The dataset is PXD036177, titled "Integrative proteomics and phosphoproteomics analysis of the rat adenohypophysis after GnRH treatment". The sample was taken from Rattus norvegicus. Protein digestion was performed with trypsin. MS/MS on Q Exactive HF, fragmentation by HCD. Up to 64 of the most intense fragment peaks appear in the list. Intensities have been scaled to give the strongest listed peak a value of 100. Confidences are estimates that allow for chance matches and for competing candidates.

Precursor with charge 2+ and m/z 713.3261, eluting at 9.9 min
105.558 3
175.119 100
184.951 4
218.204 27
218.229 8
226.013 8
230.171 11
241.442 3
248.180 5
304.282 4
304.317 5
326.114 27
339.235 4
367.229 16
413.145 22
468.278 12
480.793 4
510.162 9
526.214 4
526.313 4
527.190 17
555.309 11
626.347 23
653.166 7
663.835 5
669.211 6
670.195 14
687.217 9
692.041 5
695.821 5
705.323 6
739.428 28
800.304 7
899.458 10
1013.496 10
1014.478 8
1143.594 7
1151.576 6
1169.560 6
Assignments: y1 +R = 175.119, y2 +C(+47.98) = 326.114, y3 +S = 413.145, y4 +N = 527.190, y5 +C(+57.02) = 687.217, y6 +L = 800.304, b1 +(+229.16)-H = 367.229, b2 +T = 468.278, b3 +S = 555.309, b4 +A = 626.347, b5 +L = 739.428, b6 +C(+57.02) = 899.458, b7 +N = 1013.496, y4-NH3 = 510.162, y5-H2O = 669.211, y5-NH3 = 670.195, a1 = 339.235, whole tag = 230.171
Shortlist: {"(+229.16)-HTSALC(+57.02)NSC(+47.98)R": "90%"}
Modified residues: a TMT 6/10/11-plex tag on the N-terminus, carbamidomethylation on C6 and trioxidation on C9
Elemental formula: C51[13C]4H93N18[15N]O21S2
Calculated mass: 1424.6339 Da
Error: +2.6 ppm
Share of listed intensity explained: 72%
Bonds covered: 9 of 9
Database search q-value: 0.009
Measured neutral mass: 1424.638 Da
Order taken from the database: none